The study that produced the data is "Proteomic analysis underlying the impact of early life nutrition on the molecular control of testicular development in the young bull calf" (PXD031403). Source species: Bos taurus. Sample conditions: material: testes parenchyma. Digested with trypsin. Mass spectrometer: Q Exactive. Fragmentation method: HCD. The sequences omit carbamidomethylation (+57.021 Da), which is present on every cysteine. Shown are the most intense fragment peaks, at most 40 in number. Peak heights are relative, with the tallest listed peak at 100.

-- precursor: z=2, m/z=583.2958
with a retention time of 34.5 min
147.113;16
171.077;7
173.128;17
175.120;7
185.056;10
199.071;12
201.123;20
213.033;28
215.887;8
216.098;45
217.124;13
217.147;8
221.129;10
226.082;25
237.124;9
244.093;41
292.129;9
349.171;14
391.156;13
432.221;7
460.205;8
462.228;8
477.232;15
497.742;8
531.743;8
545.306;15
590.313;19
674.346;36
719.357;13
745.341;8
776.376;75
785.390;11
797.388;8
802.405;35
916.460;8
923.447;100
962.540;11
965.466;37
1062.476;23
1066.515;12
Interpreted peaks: {"175.120": "y1 +R", "432.221": "y3 +QE", "545.306": "y4 +L", "674.346": "y5 +E", "802.405": "y6 +Q", "965.466": "y7 +Y", "1066.515": "y8 +T", "201.123": "b2 +VT", "173.128": "a2"}
Best match: VTYQELQER
Reliability: very strong
Mods: none
Molecular formula: C50H80N14O18
Calculated mass: 1164.5775 Da
Error: -0.4 ppm
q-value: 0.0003
Protein match: Epiplakin 1 (EPPK1, A0A3Q1LMV9)
Protein's organism: Bos taurus
Further peaks fit a co-eluting peptide: NEFGEIQSDK/2 at m/z 583.77, with y1 147.113, b2 244.093, y3 349.171, y4 477.232, y5 590.313, y6 719.357, y7 776.376, y8 923.447